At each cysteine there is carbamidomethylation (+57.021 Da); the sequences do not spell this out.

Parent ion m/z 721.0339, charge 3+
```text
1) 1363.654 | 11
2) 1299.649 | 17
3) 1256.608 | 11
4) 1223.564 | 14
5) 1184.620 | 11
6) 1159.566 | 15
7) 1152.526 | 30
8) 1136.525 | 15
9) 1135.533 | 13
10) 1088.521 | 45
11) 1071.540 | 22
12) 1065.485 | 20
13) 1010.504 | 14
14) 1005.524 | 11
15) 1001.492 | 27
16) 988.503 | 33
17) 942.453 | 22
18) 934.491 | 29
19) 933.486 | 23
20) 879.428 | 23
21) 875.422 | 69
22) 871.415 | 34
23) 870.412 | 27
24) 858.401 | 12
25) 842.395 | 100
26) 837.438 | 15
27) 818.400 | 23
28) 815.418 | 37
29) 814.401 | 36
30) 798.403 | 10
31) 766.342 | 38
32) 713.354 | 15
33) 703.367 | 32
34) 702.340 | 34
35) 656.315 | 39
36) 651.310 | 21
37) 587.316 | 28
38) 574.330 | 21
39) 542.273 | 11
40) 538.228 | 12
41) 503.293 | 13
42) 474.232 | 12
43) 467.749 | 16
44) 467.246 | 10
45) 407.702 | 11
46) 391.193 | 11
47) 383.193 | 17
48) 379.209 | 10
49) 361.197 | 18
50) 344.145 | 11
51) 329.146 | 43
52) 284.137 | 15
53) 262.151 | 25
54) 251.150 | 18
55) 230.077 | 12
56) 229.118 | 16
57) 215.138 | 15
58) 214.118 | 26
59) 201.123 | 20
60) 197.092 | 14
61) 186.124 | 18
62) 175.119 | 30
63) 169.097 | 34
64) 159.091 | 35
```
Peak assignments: y1 +R = 175.119, y4 +SQL = 503.293, y5 +A = 574.330, y6 +E = 703.367, y7 +D = 818.400, y8 +G = 875.422, y9 +I = 988.503, y10 +M[+15.9949] = 1135.533, y12 +DI = 1363.654, b2 +VN = 214.118, b3 +D = 329.146, y8-NH3 = 858.401, y10-CH4SO = 1071.540, y11-CH4SO = 1184.620, y12-CH4SO = 1299.649, b2-NH3 = 197.092, a2 = 186.124, internal DVE = 344.145
Putative peptide: VNDVEIKDIM[+15.9949]IGDEASQLR
Assignment confidence: 0.99
PTMs: oxidation on M10
Mass error: +3.1 ppm
Cleavages seen: 11 of 18
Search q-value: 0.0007
Source protein: Actin-related protein 2 (DPMN_071390, A0A9D3Z2V3)
Observed mass: 2160.080 Da
Residues whose order the peaks leave open: V1-N2, V4-K7, D8-I9, S16-L18
Likely also present: HLQYGGWPASGEIDIM[+15.9949]ESR, charge 3, m/z 721.34; its peaks: b2 = 251.150, y2 = 262.151, b3 = 379.209, y3 = 391.193, y4 = 538.228, b4 = 542.273, y5 = 651.310, b6 = 656.315, y6 = 766.342, b7 = 842.395, y7 = 879.428, y9 = 1065.485, y10 = 1152.526, y11 = 1223.564

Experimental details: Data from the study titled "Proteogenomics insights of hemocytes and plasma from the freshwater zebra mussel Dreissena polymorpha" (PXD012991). The origin of the sample is Dreissena polymorpha. The peptides result from digestion with trypsin. The peptides were measured on Q Exactive.